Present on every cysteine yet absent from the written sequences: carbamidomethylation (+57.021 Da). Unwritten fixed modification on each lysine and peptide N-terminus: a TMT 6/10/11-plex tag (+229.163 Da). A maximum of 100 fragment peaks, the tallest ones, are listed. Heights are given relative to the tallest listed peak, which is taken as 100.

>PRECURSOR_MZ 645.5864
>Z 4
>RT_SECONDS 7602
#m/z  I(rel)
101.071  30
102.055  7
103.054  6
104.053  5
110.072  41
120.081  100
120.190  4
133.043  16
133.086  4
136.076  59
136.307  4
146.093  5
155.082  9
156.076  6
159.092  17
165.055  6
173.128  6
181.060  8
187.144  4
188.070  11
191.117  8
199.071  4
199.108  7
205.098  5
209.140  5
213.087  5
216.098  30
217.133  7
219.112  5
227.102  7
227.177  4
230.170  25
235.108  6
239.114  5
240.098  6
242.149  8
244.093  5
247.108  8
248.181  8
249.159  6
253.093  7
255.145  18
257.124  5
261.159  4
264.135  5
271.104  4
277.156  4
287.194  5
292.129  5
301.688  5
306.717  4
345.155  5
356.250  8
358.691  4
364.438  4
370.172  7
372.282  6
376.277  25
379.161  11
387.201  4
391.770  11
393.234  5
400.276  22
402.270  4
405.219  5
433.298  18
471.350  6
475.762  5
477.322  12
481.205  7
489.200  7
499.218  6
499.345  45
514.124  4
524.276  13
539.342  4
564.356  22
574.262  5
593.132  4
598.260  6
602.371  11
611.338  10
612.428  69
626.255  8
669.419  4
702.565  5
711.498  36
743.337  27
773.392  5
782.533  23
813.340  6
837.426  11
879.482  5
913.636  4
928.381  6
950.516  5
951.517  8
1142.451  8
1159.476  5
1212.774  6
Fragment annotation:
* 101.071 = immonium Q
* 102.055 = immonium E
* 110.072 = immonium H
* 120.081 = immonium F
* 133.043 = immonium C(cam)
* 136.076 = immonium Y
* 191.117 = int(AF-CO)
* 216.098 = int(SQ)
* 219.112 = int(AF)
* 230.170 = cleaved tag
* 235.108 = int(FS)
* 242.149 = int(LQ)
* 249.159 = int(YL-CO)
* 253.093 = int(DH)
* 255.145 = y_2
* 257.124 = int(QQ)
* 264.135 = int(QY-CO)
* 277.156 = int(YL)
* 287.194 = b_1
* 292.129 = int(QY)
* 370.172 = y_3
* 372.282 = a_2
* 379.161 = int(SQY)
* 400.276 = b_2
* 471.350 = a_3
* 481.205 = y_4-H2O
* 489.200 = int(PFED)
* 499.218 = y_4
* 499.345 = b_3
* 612.428 = b_4
* 626.255 = int(PFEDH)
* 711.498 = b_5
* 743.337 = y_6
* 782.533 = b_6
* 1142.451 = y_9-NH3
* 1159.476 = y_9
Putative peptide: GLVLVAFSQYLQQCPFEDHV
Estimated probability: 99%
Other possibilities: n/a
PTMs: only the fixed ones | Monoisotopic mass: 2578.3093 Da | Mass error: +2.8 ppm | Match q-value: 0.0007 | Protein match: Albumin (ALB, P49822) | Precursor neutral mass: 2578.316 Da | Residues the ladder does not order: F7-L11, Q12-C14, P15-F16, H19-V20

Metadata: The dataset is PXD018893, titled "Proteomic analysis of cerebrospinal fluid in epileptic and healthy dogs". This sample is of Canis lupus familiaris origin. Recorded for this sample: material: cerebrospinal fluid. enzyme=trypsin. The instrument used was Q Exactive Plus.